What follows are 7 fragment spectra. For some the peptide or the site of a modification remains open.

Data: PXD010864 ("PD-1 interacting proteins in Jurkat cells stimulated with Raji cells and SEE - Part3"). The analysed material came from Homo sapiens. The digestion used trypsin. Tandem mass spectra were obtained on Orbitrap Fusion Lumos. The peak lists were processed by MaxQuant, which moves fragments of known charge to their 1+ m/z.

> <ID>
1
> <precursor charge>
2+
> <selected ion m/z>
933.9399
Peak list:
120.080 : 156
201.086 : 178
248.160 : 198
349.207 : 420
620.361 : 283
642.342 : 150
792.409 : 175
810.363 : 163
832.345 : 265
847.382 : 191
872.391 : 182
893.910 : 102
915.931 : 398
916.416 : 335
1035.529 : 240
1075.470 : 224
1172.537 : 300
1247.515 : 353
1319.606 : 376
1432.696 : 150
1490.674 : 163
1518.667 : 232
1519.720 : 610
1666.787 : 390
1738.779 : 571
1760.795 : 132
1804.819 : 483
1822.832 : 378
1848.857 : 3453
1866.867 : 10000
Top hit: no confident match

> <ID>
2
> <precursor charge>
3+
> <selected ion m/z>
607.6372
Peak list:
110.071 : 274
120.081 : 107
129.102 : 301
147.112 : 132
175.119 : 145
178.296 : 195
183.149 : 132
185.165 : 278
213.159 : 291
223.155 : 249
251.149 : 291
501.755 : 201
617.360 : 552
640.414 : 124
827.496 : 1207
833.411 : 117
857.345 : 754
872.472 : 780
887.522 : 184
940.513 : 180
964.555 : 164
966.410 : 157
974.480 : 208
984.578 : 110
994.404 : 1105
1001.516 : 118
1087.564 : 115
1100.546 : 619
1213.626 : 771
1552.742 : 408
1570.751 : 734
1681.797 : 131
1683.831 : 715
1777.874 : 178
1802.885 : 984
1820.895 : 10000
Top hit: HLEINPDHPIVETLR plus a calcium ion in place of two protons (+37.947 Da), site not determined
How sure: 40%
Next best: none
Labelled peaks: 175.119 -> y1, 617.360 -> y5, 827.496 -> y7, 964.555 -> y8, 1570.751 -> y13, 1683.831 -> y14, 251.149 -> b2, 857.345 -> b7, 994.404 -> b8, 1552.742 -> y13-H2O, 833.411 -> y14-H2O++, 223.155 -> a2, 966.410 -> a8, 1820.895 -> parent, 110.071 -> H immonium

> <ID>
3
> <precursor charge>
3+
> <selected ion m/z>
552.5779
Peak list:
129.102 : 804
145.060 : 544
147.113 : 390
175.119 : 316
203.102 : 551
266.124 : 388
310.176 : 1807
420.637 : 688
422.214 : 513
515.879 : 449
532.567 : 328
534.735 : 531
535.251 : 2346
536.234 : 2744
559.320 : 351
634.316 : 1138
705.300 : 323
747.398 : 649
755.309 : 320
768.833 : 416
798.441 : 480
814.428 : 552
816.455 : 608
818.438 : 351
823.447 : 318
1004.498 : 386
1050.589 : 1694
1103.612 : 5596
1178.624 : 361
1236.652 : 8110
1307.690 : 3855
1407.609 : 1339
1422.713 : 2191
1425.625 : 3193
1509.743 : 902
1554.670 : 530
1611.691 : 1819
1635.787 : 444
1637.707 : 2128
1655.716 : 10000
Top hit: TENLNDDEKLNNAK with a calcium ion in place of two protons (+37.947 Da) (unlocalised)
How sure: 40%
Next best: none
Labelled peaks: 147.113 -> y1, 559.320 -> y5, 816.455 -> y7, 1425.625 -> y12, 1554.670 -> y13, 755.309 -> b13++, 129.102 -> y1-H2O, 798.441 -> y7-H2O, 1407.609 -> y12-H2O, 768.833 -> y13-H2O++, 203.102 -> a2, 1655.716 -> parent

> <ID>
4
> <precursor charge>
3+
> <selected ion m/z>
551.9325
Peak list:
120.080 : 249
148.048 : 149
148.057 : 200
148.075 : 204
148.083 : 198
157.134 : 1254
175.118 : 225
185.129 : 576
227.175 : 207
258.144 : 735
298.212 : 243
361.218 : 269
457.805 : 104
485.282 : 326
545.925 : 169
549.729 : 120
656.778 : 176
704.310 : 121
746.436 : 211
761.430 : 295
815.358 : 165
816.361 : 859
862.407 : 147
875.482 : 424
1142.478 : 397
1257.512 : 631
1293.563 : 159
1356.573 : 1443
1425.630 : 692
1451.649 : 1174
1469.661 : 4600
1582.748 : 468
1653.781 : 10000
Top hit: AILVDLEPGTMDSVR with a calcium ion in place of two protons (+37.947 Da) (unlocalised)
How sure: 90%
Next best: none
Labelled peaks: 175.118 -> y1, 361.218 -> y3, 862.407 -> y8, 1142.478 -> y10, 1257.512 -> y11, 1356.573 -> y12, 1469.661 -> y13, 1582.748 -> y14, 185.129 -> b2, 298.212 -> b3, 1293.563 -> b12, 1451.649 -> y13-H2O, 157.134 -> a2, 545.925 -> parent-H2O+++, 1653.781 -> parent, 227.175 -> internal IL

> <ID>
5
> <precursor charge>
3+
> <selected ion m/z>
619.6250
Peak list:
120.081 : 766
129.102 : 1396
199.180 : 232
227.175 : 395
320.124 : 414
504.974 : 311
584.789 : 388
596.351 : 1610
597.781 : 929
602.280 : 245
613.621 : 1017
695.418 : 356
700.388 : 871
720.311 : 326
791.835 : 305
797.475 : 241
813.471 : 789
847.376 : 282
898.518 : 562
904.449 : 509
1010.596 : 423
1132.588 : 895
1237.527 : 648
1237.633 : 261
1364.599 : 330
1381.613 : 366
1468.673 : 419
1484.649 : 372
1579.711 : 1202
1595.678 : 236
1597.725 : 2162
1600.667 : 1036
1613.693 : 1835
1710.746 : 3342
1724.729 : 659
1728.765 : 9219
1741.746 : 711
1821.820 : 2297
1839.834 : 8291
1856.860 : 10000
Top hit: no peptide assigned

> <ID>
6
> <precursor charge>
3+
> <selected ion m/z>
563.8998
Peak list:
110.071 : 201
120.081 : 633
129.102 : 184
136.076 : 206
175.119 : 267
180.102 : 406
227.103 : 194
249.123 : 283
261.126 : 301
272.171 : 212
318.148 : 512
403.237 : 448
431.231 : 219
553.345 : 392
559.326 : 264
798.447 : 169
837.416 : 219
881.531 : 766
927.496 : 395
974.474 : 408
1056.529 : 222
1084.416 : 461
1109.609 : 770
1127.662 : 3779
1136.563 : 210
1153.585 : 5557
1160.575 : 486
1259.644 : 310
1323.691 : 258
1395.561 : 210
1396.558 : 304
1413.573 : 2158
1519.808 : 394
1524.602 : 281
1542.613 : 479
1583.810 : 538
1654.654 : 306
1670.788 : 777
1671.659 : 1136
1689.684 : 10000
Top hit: FESLEPEMNNQASR + a calcium ion in place of two protons (+37.947 Da) (site open)
How sure: 35%
Next best: none
Labelled peaks: 175.119 -> y1, 1084.416 -> y9, 1413.573 -> y12, 1542.613 -> y13, 1395.561 -> y12-H2O, 1396.558 -> y12-NH3, 1524.602 -> y13-H2O, 249.123 -> a2, 1689.684 -> parent, 120.081 -> F immonium

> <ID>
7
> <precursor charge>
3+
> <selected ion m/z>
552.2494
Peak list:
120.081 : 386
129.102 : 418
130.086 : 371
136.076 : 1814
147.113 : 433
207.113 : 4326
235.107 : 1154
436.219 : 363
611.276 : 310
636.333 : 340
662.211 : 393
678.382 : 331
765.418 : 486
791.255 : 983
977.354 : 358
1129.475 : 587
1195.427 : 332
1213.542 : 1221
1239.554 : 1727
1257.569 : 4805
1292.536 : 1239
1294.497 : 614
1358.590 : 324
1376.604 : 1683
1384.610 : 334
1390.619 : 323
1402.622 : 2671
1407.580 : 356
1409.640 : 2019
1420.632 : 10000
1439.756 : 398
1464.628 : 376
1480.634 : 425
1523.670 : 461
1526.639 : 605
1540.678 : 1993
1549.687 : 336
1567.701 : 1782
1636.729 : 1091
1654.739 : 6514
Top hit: SFYPEEVSSMVLTK + a calcium ion in place of two protons (+37.947 Da) (site open)
How sure: 90%
Next best: none
Species: Homo sapiens
Labelled peaks: 147.113 -> y1, 678.382 -> y6, 765.418 -> y7, 1257.569 -> y11, 1420.632 -> y12, 1567.701 -> y13, 235.107 -> b2, 662.211 -> b5, 791.255 -> b6, 977.354 -> b8, 1195.427 -> b10, 1294.497 -> b11, 1407.580 -> b12, 129.102 -> y1-H2O, 130.086 -> y1-NH3, 1239.554 -> y11-H2O, 1402.622 -> y12-H2O, 1549.687 -> y13-H2O, 207.113 -> a2, 1654.739 -> parent, 120.081 -> F immonium, 136.076 -> Y immonium